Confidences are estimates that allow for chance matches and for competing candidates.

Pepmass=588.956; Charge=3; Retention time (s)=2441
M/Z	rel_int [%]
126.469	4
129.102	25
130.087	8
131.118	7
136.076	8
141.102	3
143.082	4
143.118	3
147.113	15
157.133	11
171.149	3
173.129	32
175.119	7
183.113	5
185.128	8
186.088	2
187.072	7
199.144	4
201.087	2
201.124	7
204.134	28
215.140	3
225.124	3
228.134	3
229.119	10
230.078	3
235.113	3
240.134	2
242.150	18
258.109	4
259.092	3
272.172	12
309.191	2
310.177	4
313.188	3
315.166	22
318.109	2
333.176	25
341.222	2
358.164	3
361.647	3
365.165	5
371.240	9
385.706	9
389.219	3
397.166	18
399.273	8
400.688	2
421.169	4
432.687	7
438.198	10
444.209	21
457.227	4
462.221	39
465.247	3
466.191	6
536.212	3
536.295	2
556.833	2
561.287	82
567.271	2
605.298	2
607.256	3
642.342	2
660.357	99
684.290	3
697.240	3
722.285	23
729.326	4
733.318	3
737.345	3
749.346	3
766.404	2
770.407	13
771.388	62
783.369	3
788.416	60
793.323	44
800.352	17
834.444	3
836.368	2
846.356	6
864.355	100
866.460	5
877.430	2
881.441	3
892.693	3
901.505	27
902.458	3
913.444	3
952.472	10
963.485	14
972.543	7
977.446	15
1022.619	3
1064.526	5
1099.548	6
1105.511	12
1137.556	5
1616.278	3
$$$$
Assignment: MKEM(+15.99)GEAALQVVEEGK, probability 70%; M(+15.99)KEMGEAALQVVEEGK, probability 30%
These differ only in where the modification sits.
Protein match: Valine--tRNA ligase, mitochondrial (SMACR_05409, A0A8S8ZMW2)
Protein positions: 508-523
Precursor neutral mass: 1763.846 Da
Ions assigned under the best match:
* 864.355 = b(8)
* 660.357 = y(6)
* 561.287 = y(5)
* 771.388 = y(7)-NH3
* 788.416 = y(7)
* 793.323 = b(7)
* 462.221 = y(4)
* 204.134 = y(2)
* 901.505 = y(8)
* 129.102 = y(1)-H2O
* 333.176 = y(3)
* 722.285 = b(6)
* 315.166 = y(3)-H2O
* 444.209 = y(4)-H2O
* 242.150 = int LQ
* 397.166 = b(7)++
* 977.446 = b(9)
* 147.113 = y(1)
* 770.407 = y(7)-H2O
* 1105.511 = b(10)
* 157.133 = int AL-CO
* 229.119 = int VE
* 385.706 = y(7)-H2O++
* 185.128 = int AL
* 130.087 = y(1)-NH3
* 201.124 = int VE-CO
* 432.687 = b(8)++
* 972.543 = y(9)
* 187.072 = int GE
* 846.356 = b(8)-H2O
* 729.326 = b(7)-CH4SO
* 199.144 = int VV
* 258.109 = int GEA
* 143.082 = int AA
* 457.227 = int VVEE
* 358.164 = int VEE
* 913.444 = b(9)-CH4SO
* 171.149 = int VV-CO
* 259.092 = int EE
* 228.134 = int QV
* 313.188 = int ALQ
* 361.647 = b(6)++
* 642.342 = y(6)-H2O
* 836.368 = a(8)
* 186.088 = b(3)-H2O++
* 201.087 = int EA

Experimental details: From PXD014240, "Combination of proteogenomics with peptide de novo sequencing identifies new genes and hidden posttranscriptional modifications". Biological source: Sordaria macrospora. The sample: strain: R19027 (wild type); genotype: wild type; genome: PRJNA391581; material: mycelium; time: 7 days; medium: BMM liquid medium; method: trypsin digestion, pH 8. Protease used: trypsin.